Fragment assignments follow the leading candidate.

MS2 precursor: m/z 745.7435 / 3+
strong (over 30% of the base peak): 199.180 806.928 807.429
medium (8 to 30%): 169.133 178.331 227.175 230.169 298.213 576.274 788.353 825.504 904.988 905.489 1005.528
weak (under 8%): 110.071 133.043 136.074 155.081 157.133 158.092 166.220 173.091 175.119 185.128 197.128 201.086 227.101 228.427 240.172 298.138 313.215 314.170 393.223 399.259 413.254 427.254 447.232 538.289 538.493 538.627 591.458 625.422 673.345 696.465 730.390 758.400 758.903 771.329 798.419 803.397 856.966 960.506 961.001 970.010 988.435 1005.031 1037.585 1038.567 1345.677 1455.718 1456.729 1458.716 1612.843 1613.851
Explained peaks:
175.119	y1 +R
447.232	y4 +SNA
576.274	y5 +E
788.353	y7 +PD
988.435	y9 +AE
1345.677	y10 +K[+229.1629]
673.345	y10++
758.400	y12++ +GI
1612.843	y13 +P
806.928	y13++
904.988	y15++ +PV
1005.031	y17++ +AE
227.175	b2 +LL
298.213	b3 +A
427.254	b4 +E
158.092	y1-NH3
771.329	y7-NH3
798.419	y13-NH3++
960.506	y16-H2O++
961.001	y16-NH3++
199.180	a2
399.259	a4
155.081	int PG
157.133	int LA-CO
169.133	int PV-CO
173.091	int AE-CO
185.128	int LA
197.128	int PV
201.086	int AE
227.101	int EP
298.138	int AEP
314.170	int LAE
625.422	int PGIK[+229.1629]
696.465	int PGIK[+229.1629]A
825.504	int PGIK[+229.1629]AE
230.169	intact tag
758.903	y12++ M+1
807.429	y13++ M+1
905.489	y15++ M+1
1005.528	y17++ M+1
1613.851	y13 M+1
Best candidate: LLAEPVPGIK[+229.1629]AEPDESNAR
Assignment confidence: confident
Other candidates: -
Chemical formula: C95[13C]4H164N25[15N]O32
Error: -1.0 ppm
Explained intensity: 86%
Observed mass: 2234.209 Da
Order not fixed by the main ion series: P5-V6, G8-I9, A11-E12, P13-D14, S16-A18

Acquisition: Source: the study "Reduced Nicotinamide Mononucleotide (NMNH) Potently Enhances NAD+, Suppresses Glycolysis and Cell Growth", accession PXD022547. organism=Homo sapiens. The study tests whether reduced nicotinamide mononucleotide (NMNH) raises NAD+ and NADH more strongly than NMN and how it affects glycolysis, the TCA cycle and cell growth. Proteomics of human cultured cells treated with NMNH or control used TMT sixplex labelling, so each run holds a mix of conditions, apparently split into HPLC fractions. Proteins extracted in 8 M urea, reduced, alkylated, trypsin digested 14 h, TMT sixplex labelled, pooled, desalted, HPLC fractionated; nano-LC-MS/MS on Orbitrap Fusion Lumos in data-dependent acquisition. Sample conditions: material: cultured cells. The protease used was trypsin. MS/MS on Orbitrap Fusion Lumos, fragmentation by HCD.